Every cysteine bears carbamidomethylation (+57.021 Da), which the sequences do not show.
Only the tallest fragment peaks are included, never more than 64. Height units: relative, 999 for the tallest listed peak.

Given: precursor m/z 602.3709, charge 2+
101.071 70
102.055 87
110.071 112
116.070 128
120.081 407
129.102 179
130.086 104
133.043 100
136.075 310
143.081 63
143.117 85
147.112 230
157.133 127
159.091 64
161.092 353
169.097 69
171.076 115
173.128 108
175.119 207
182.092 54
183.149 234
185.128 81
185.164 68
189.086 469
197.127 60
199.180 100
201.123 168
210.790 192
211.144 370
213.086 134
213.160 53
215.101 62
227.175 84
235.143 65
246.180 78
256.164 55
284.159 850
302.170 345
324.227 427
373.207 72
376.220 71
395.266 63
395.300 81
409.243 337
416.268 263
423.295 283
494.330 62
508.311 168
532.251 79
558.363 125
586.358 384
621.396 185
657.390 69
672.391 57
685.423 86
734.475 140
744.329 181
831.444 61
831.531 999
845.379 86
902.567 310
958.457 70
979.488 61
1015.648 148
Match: TSLAPLLVYVK
How sure: 99%
Elemental formula: C58H98N12O15
Theoretical neutral mass: 1202.7275 Da
Error: -0.2 ppm
Cleavages seen: 9 of 10
Neutral mass: 1202.727 Da
Annotated peaks: 129.102: y1-H2O, 130.086: y1-NH3, 136.075: immonium Y, 147.112: y1, 157.133: LA-CO internal, 161.092: a2, 169.097: AP internal, 171.076: b2-H2O, 173.128: SL-CO internal, 183.149: PL-CO internal, 185.128: LA internal, 185.164: LV-CO internal, 189.086: b2, 199.180: LL-CO internal, 201.123: SL internal, 211.144: PL internal, 213.160: LV internal, 227.175: LL internal, 246.180: y2, 284.159: b3-H2O, 302.170: b3, 324.227: PLL internal, 373.207: b4, 376.220: LVY internal, 395.266: LAPL internal, 409.243: y3, 416.268: y7^2+, 423.295: PLLV internal, 508.311: y4, 586.358: PLLVY internal, 621.396: y5, 685.423: PLLVYV internal, 734.475: y6, 831.531: y7, 902.567: y8, 1015.648: y9

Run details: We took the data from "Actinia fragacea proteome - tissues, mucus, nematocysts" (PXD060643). The origin of the sample is Actinia fragacea. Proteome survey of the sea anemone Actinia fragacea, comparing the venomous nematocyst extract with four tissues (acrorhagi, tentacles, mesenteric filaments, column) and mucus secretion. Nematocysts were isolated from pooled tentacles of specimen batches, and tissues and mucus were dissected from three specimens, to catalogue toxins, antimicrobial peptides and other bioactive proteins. Sample conditions: material: nematocysts; extract: SDT buffer protein extract, trypsin digest. Enzyme: trypsin. Measured on Q Exactive HF.